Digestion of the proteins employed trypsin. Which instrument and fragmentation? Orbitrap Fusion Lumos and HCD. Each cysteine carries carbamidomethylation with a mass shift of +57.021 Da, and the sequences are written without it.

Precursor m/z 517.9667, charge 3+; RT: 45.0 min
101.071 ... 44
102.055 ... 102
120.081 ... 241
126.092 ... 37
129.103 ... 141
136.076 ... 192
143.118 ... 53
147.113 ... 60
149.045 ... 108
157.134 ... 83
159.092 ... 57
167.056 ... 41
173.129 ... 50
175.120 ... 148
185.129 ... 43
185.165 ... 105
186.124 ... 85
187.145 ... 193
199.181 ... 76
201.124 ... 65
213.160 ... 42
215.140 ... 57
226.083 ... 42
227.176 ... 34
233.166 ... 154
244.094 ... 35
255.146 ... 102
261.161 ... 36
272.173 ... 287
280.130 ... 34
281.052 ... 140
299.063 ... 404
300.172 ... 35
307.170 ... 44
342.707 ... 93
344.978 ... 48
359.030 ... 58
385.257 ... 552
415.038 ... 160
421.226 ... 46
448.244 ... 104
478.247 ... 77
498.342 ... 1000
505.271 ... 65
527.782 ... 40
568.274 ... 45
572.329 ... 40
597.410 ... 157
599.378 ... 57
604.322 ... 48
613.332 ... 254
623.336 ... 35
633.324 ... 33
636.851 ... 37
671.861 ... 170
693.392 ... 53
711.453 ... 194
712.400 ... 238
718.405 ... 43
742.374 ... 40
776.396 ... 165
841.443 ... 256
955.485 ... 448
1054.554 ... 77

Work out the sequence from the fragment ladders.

The precursor ion at m/z 517.9667 carries charge 3+, so its neutral mass is 1550.878 Da.

y series, read from the C-terminus, starting from water plus a proton (19.018):
y1 175.120: +156.102 = R
y2 272.173: +97.053 = P
y3 385.257: +113.084 = L/I
y4 498.342: +113.085 = L/I
y5 597.410: +99.068 = V
y6 711.453: +114.043 = N
Whole peptide (MH+) minus the last y ion: 840.43 = an unresolved gap

The b series goes from the N-terminus, and its starting value is a proton (1.007):
b2 213.160: +212.153 = a gap, perhaps L/I + V
b? 613.332: +400.172 = an unresolved gap
b? 712.400: +99.068 = V
b? 841.443: +129.043 = E
b? 955.485: +114.042 = N
b? 1054.554: +99.069 = V

Partial sequence: [212.153][400.172]VENVLLPR. Each L may be isoleucine.

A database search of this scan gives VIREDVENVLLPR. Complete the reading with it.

212.153 = VI (calculated 212.152)
400.172 = RED (calculated 400.171)
Total: 1550.878 Da calculated, 1550.878 Da from the precursor.

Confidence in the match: 0.99
Annotation: y4 at 498.34, y3 at 385.26, b8 at 955.49, y2 at 272.17, b7 at 841.44, b5 at 613.33, b6 at 712.40, y6 at 711.45, y5 at 597.41, y1 at 175.12, a2 at 185.17, immonium E at 102.06, y2-NH3 at 255.15, b9 at 1054.55, b8++ at 478.25, int LL-CO at 199.18, b7++ at 421.23, b5++ at 307.17, y12-NH3++ at 718.41, int EN-H2O at 226.08, b2 at 213.16, b9++ at 527.78, int EN at 244.09, int LL at 227.18